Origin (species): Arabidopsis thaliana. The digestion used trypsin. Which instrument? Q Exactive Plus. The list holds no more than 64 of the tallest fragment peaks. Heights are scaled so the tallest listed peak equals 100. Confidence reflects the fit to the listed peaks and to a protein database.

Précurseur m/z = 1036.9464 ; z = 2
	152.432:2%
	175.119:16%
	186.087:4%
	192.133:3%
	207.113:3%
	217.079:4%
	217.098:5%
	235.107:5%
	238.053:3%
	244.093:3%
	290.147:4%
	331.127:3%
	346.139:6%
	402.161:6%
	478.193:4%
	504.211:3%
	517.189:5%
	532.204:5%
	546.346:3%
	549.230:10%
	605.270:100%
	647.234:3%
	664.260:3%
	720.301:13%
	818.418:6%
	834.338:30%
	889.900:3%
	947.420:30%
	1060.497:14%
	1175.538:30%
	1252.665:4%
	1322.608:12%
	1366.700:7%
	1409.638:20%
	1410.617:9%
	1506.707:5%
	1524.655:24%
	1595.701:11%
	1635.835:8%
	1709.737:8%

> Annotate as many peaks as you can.
* 175.12 = y1
* 290.15 = y2
* 605.27 = y5
* 720.30 = y6
* 834.34 = y7
* 947.42 = y8
* 1060.50 = y9
* 1175.54 = y10
* 1322.61 = y11
* 1409.64 = y12
* 1524.66 = y13
* 1595.70 = y14
* 1709.74 = y15
* 235.11 = b2
* 478.19 = b4
* 549.23 = b5
* 664.26 = b6
* 217.10 = b2-18
* 346.14 = b3-18
* 532.20 = b5-17
* 647.23 = b6-17
* 207.11 = a2
* 186.09 = internal NA
* 244.09 = internal EN
* 331.13 = internal SEN
* 402.16 = internal SENA

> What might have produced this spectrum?
FSENADSFDLLNDPSMDR (confidence 0.99)

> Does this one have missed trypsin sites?
No missed cleavages.

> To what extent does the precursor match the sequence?
Calculated m/z 1036.9469 implies an error of -0.5 ppm.

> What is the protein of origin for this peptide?
Pumilio homolog 3 (APUM3, Q9ZW02), residues 484 to 501; it is shared, with other genes numbering 4.